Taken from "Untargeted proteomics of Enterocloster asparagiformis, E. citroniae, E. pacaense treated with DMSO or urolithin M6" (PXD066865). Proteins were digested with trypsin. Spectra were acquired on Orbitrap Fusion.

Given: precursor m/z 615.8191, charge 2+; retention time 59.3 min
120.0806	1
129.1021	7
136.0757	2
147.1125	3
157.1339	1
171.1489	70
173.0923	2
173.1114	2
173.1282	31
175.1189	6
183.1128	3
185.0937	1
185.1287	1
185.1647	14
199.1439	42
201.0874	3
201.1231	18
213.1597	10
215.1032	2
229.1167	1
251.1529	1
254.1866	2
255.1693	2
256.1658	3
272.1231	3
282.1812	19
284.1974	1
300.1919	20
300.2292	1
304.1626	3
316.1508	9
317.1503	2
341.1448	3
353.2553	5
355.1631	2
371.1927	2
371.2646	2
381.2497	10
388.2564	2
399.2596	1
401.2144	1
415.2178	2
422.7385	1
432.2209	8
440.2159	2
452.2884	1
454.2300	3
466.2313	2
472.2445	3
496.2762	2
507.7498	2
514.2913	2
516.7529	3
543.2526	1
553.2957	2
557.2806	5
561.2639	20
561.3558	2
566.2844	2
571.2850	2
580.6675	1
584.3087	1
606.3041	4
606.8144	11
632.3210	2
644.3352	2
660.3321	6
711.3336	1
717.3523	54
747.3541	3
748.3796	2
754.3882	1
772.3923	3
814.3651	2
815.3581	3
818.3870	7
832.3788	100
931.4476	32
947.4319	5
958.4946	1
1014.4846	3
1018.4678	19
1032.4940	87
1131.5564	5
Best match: VVTVDGVEQER (0.99)
Elemental formula: C51H87N15O20 | Theoretical neutral mass: 1229.6252 Da | Matched intensity: 81% | Bond coverage: 10 of 10 | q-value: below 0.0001 | Measured neutral mass: 1229.624 Da | Order not shown by the fragments: none
Labelled peaks: a2 at 171.15 | internal VT-CO at 173.13 | y1 at 175.12 | internal VT-H2O at 183.11 | b2 at 199.14 | internal VT at 201.12 | internal VD at 215.10 | internal VE at 229.12 | internal VDG at 272.12 | b3-H2O at 282.18 | b3 at 300.19 | y2 at 304.16 | internal TVD at 316.15 | internal VDGV at 371.19 | a4 at 371.26 | b4-H2O at 381.25 | b4 at 399.26 | internal VTVD at 415.22 | y3 at 432.22 | y8^2 at 466.23 | b5-H2O at 496.28 | y9-H2O^2 at 507.75 | b5 at 514.29 | y9^2 at 516.75 | y4-H2O at 543.25 | b6-H2O at 553.30 | y10-H2O^2 at 557.28 | y4 at 561.26 | y10^2 at 566.28 | precursor-H2O^2 at 606.81 | y5 at 660.33 | y6 at 717.35 | y7-H2O at 814.37 | y7-NH3 at 815.36 | y7 at 832.38 | y8 at 931.45 | y9-H2O at 1014.48 | y9 at 1032.49 | y10 at 1131.56